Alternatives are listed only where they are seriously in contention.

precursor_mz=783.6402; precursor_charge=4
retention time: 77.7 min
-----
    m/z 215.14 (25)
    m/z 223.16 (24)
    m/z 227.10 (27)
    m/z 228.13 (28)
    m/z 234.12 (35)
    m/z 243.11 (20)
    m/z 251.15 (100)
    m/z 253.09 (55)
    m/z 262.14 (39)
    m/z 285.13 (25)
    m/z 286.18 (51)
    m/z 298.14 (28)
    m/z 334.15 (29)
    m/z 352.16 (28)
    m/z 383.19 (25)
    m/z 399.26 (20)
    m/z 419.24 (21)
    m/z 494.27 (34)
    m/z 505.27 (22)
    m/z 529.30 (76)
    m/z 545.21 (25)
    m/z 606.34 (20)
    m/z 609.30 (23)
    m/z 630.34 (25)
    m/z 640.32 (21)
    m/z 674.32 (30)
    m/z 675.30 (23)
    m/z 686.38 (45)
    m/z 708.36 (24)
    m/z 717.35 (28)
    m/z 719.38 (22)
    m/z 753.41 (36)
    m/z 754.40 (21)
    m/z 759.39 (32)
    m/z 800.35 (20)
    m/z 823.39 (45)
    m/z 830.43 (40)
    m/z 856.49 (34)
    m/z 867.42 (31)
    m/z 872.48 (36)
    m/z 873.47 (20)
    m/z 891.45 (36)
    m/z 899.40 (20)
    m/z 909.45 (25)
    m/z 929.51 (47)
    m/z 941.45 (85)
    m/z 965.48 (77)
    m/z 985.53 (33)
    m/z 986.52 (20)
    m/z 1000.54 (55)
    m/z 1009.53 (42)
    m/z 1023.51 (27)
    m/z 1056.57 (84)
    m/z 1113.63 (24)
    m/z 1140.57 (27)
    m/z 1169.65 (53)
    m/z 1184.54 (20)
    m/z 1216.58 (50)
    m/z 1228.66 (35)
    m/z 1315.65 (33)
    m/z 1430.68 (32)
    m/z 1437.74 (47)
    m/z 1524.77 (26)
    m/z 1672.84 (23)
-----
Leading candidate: LHNQLFHC(+57.02)PEALFSPSLMHLETPGIDK (0.99)
Monoisotopic mass: 3130.5368 Da | Explained intensity: 28% | Backbone bonds with an ion: 14 of 26 | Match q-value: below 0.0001
Explained peaks: a2 223.16, b2 251.15, y2 262.14, b9 3+ 383.19, y9 2+ 505.27, y5 529.30, b5 606.34, y6 630.34, b11 2+ 674.32, y13 2+ 719.38, b6 753.41, y7 759.39, y8 872.48, y9 1009.53, y10 1140.57, y13 1437.74, y14 1524.77

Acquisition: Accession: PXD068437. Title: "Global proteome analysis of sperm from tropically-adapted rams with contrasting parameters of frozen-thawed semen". Derived from Ovis aries. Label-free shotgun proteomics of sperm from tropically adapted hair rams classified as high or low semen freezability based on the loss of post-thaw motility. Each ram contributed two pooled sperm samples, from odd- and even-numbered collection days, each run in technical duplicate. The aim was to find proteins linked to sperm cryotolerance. The sample: strain: hair sheep. Proteolytic enzyme: trypsin. Note that the instrument was Q Exactive Plus.